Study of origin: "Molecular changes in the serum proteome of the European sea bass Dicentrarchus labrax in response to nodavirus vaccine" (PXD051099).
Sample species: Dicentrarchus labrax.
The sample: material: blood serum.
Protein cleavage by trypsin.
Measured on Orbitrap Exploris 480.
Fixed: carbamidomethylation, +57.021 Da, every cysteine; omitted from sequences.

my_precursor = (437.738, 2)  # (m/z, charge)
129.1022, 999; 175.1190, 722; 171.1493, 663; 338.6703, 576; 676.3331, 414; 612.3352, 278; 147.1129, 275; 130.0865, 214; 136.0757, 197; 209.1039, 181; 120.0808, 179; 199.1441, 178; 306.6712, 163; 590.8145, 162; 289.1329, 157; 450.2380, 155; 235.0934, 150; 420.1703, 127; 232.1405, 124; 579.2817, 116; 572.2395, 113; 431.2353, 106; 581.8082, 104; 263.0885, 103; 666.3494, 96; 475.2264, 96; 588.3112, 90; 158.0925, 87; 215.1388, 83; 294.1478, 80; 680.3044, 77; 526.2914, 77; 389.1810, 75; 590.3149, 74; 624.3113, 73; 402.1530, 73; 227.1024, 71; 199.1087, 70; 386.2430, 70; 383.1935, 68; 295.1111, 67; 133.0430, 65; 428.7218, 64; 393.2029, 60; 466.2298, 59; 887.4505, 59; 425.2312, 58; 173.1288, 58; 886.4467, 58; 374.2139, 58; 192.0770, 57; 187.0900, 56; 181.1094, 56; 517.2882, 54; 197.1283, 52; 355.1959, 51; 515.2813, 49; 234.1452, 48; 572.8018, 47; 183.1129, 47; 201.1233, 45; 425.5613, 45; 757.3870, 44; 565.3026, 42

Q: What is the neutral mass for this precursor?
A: The m/z less the proton mass (1.00728), all multiplied by 2, is 873.461 Da.

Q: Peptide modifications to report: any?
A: Yes, oxidation on M7.

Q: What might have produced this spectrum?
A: VVPEGVM[Oxidation]K
Match confidence: confident

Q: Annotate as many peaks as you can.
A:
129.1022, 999 y(1)-H2O; 175.1190, 722 none; 171.1493, 663 a(2); 338.6703, 576 y(6)²⁺; 676.3331, 414 y(6); 612.3352, 278 y(6)-CH4SO; 147.1129, 275 y(1); 130.0865, 214 y(1)-NH3; 136.0757, 197 none; 209.1039, 181 none; 120.0808, 179 none; 199.1441, 178 b(2); 306.6712, 163 y(6)-CH4SO²⁺; 590.8145, 162 none; 289.1329, 157 none; 450.2380, 155 y(4); 235.0934, 150 none; 420.1703, 127 none; 232.1405, 124 none; 579.2817, 116 y(5); 572.2395, 113 none; 431.2353, 106 none; 581.8082, 104 none; 263.0885, 103 none; 666.3494, 96 none; 475.2264, 96 none; 588.3112, 90 none; 158.0925, 87 none; 215.1388, 83 none; 294.1478, 80 y(2); 680.3044, 77 none; 526.2914, 77 none; 389.1810, 75 none; 590.3149, 74 none; 624.3113, 73 none; 402.1530, 73 none; 227.1024, 71 none; 199.1087, 70 none; 386.2430, 70 y(4)-CH4SO; 383.1935, 68 int. VPEG; 295.1111, 67 none; 133.0430, 65 none; 428.7218, 64 none; 393.2029, 60 none; 466.2298, 59 none; 887.4505, 59 none; 425.2312, 58 none; 173.1288, 58 none; 886.4467, 58 none; 374.2139, 58 none; 192.0770, 57 none; 187.0900, 56 none; 181.1094, 56 none; 517.2882, 54 none; 197.1283, 52 none; 355.1959, 51 none; 515.2813, 49 y(5)-CH4SO; 234.1452, 48 none; 572.8018, 47 none; 183.1129, 47 none; 201.1233, 45 none; 425.5613, 45 none; 757.3870, 44 y(7)-H2O; 565.3026, 42 none

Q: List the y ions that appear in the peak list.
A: y1, y2, y4, y5 and y6.